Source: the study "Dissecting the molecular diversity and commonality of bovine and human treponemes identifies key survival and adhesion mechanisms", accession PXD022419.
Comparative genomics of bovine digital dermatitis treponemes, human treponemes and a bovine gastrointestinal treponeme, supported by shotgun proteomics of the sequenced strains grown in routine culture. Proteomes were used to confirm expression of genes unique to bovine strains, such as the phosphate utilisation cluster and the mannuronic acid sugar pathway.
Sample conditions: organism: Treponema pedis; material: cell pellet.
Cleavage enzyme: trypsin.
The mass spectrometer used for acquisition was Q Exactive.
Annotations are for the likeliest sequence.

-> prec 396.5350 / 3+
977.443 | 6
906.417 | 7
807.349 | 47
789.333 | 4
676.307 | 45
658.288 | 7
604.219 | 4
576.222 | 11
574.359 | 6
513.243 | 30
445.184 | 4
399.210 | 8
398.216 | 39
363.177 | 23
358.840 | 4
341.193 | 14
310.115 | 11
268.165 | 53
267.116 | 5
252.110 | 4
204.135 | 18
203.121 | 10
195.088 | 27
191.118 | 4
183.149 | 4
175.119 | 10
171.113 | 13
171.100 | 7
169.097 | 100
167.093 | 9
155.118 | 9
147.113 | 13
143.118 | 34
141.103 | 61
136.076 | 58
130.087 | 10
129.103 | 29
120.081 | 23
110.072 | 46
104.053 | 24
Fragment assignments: {"y1 +K": 147.113, "y2 +G": 204.135, "y3 +H": 341.193, "y3++": 171.100, "y4 +G": 398.216, "y5 +D": 513.243, "y6 +Y": 676.307, "y7 +M": 807.349, "y8 +V": 906.417, "y9 +A": 977.443, "y10+++ +P": 358.840, "y1-H2O": 129.103, "y1-NH3": 130.087, "y6-H2O": 658.288, "y7-H2O": 789.333, "a2": 183.149, "int PA-CO": 141.103, "int AV-CO": 143.118, "int GH-CO": 167.093, "int PA": 169.097, "int AV": 171.113, "int GH": 195.088, "int GHG": 252.110, "int PAV": 268.165, "int DGH": 310.115, "int PAVM": 399.210, "imm. M": 104.053, "imm. H": 110.072, "imm. Y": 136.076}
Suggested sequence: IPAVMYDGHGK
Confidence in the match: 0.99
Runners-up: none
Modifications: none | Calculated monoisotopic mass: 1186.5805 Da | Precursor error: +2.3 ppm | Intensity explained: 87% | Bond coverage: 10 of 10 | Protein: Large ribosomal subunit protein bL25 (rplY, S6A8L3) | Position in protein: 24-34 | Residues whose order the peaks leave open: none